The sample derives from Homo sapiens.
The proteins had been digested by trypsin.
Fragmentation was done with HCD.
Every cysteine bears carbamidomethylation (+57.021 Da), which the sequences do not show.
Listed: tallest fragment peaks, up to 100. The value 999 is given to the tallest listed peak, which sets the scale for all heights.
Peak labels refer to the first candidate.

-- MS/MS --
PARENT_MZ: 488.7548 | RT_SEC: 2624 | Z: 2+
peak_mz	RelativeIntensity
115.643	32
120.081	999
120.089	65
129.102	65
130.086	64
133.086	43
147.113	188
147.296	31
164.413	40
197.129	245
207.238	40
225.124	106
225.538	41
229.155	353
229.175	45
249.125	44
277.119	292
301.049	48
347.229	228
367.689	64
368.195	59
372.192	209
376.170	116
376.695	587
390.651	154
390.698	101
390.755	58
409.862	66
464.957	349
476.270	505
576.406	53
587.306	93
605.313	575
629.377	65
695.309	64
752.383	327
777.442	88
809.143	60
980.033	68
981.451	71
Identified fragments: {"147.113": "y1+ +K", "347.229": "y3+ +TV", "476.270": "y4+ +E", "605.313": "y5+ +E", "752.383": "y6+ +F", "376.695": "y6++", "225.124": "b2+ +[-17.0265]-QL", "372.192": "b3+ +F", "129.102": "y1-H2O+", "130.086": "y1-NH3+", "229.155": "y2-NH3+", "587.306": "y5-H2O+", "367.689": "y6-H2O++", "197.129": "a2+", "249.125": "FE-CO internal", "277.119": "FE internal", "120.081": "imm(F)"}
Possible peptides:
#1 [-17.0265]-QLFEETVK 0.99
Protein: Golgin subfamily A member 7B (GOLGA7B, Q2TAP0)
Position in protein: 50-57
Organism: Homo sapiens